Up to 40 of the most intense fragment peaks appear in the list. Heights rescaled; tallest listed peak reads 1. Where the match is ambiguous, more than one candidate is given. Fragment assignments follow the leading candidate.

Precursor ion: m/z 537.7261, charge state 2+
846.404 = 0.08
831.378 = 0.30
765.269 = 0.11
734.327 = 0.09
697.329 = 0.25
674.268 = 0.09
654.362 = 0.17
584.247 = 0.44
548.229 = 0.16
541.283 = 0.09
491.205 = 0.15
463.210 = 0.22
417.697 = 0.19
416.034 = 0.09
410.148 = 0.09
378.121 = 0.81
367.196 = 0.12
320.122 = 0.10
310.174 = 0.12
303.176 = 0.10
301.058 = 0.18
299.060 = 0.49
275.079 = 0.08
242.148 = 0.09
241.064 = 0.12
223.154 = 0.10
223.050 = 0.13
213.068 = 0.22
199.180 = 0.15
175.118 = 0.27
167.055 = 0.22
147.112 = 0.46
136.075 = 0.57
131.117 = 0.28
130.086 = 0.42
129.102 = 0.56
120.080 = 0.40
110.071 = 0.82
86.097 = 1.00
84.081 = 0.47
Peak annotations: 147.112 is y1 +K | 310.174 is y2 +Y | 367.196 is y3 +G | 584.247 is y5 +GC[+57.0215] | 697.329 is y6 +L | 417.697 is y7^2 +H | 241.064 is b2 +C[+39.9949]P | 378.121 is b3 +H | 491.205 is b4 +L | 548.229 is b5 +G | 765.269 is b7 +C[+57.0215]G | 129.102 is y1-18 | 130.086 is y1-17 | 223.050 is b2-18 | 213.068 is a2 | 463.210 is a4 | 275.079 is int. GC[+57.0215]G | 84.081 is K-17 immonium | 86.097 is L/I immonium | 110.071 is H immonium | 136.075 is Y immonium
Putative peptide: C[+39.9949]PHLGC[+57.0215]GYK
Probability correct: 0.75
Lower-ranked matches: none
Neutral mass: 1073.438 Da

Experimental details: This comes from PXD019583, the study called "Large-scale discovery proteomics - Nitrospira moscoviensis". Organism(s): Nitrospira moscoviensis. Experimental condition: run type: fraction series; strain: M-1; genome: NZ_CP011801.1; material: cells; medium: NOB mineral salts medium with nitrite; setting: membrane bioreactor, steady state; extract: soluble protein fraction, high pH reversed-phase fractionated; fraction: high pH fraction 3. Digestion enzyme: trypsin. Analysis was carried out on Q Exactive.